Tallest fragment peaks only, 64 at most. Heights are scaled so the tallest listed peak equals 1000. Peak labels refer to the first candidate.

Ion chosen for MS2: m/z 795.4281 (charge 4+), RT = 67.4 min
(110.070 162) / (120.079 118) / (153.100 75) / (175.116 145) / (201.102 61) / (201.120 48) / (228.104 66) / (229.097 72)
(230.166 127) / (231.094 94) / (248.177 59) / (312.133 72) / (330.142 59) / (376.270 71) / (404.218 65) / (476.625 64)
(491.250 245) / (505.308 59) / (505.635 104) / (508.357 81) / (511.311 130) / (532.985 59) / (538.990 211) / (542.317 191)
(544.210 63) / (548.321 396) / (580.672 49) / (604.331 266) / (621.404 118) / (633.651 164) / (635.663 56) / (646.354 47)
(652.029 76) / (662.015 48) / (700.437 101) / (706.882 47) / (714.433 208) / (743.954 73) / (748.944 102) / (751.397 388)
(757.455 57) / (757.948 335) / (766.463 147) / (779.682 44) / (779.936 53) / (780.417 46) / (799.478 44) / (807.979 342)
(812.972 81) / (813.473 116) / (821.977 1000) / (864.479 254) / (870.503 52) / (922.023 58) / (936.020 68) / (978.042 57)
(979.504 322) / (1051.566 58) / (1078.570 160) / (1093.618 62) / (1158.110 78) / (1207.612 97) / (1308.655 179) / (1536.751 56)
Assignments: y1 +R (175.116), y3 +TQ (404.218), y4 +S (491.250), y5 +I (604.331), y6 +F (751.397), y7 +L (864.479), y8 +D (979.504), y9 +V (1078.570), y10 +E (1207.612), y11 +T (1308.655), y13 +PM (1536.751), b3 2+ +[TMT6plex]-K[TMT6plex]K[TMT6plex]A (508.357), b5 2+ +PE (621.404), b7 2+ +GE (714.433), b7 3+ (476.625), b8 2+ +S (757.948), b8 3+ (505.635), b9 2+ +Q (821.977), b9 3+ (548.321), b10 2+ +P (870.503), b10 3+ (580.672), b11 2+ +M (936.020), b15 2+ (1158.110), b8-H2O 2+ (748.944), b9-H2O 2+ (812.972), int PM-CO (201.102), int IS (201.120), int PM (229.097), int TE (231.094), int PMT-H2O (312.133), int PMT (330.142), imm(F) (120.079), tag ion (230.166), b9-H2O 2+ 13C (813.473)
Top candidate: [TMT6plex]-K[TMT6plex]K[TMT6plex]APEGESQPMTEVDLFISTQR, 99%
Elemental formula: C131[13C]12H235N32[15N]3O43S
Calculated monoisotopic mass: 3177.7312 Da
Precursor error: -15.1 ppm
Matched intensity: 68%
Bonds covered: 16 of 21
Neutral mass: 3177.683 Da

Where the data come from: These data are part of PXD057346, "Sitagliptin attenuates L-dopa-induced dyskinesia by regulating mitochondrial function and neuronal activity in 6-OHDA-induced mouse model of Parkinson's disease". The sample comes from Mus musculus. Experimental condition: run type: fraction series; material: striatum; mixed conditions: vehicle + L-dopa and sitagliptin + L-dopa; fraction: fraction 07. Digest: trypsin. Fragment spectra were generated by HCD and measured on Orbitrap Exploris 240.